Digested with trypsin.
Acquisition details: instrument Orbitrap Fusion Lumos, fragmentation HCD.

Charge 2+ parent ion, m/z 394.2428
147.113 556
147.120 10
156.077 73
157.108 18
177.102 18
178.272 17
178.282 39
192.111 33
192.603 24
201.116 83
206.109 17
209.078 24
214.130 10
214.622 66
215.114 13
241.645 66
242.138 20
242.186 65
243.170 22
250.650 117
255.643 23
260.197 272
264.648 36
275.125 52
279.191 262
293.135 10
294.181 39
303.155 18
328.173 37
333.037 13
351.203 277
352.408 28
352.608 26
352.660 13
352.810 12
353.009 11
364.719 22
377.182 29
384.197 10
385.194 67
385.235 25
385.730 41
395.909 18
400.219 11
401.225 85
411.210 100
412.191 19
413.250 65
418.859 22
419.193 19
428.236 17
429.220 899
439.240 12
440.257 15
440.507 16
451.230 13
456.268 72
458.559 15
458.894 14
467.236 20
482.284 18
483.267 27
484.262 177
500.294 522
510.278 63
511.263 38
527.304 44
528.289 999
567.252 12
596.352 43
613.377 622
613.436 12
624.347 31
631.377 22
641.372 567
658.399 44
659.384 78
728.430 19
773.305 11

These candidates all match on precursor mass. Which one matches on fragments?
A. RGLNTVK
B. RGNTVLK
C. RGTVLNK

Best fit: B

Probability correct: 0.99
Fragment ions: 147.113: y1, 260.197: y2, 631.377: y6, 214.130: b2, 328.173: b3, 429.220: b4, 215.114: b4²⁺, 528.289: b5, 264.648: b5²⁺, 641.372: b6, 242.186: y2-H2O, 243.170: y2-NH3, 411.210: b4-H2O, 412.191: b4-NH3, 206.109: b4-H2O²⁺, 510.278: b5-H2O, 511.263: b5-NH3, 255.643: b5-H2O²⁺, 624.347: b6-NH3, 401.225: a4, 500.294: a5, 613.377: a6, 385.235: p-H2O²⁺, 385.730: p-NH3²⁺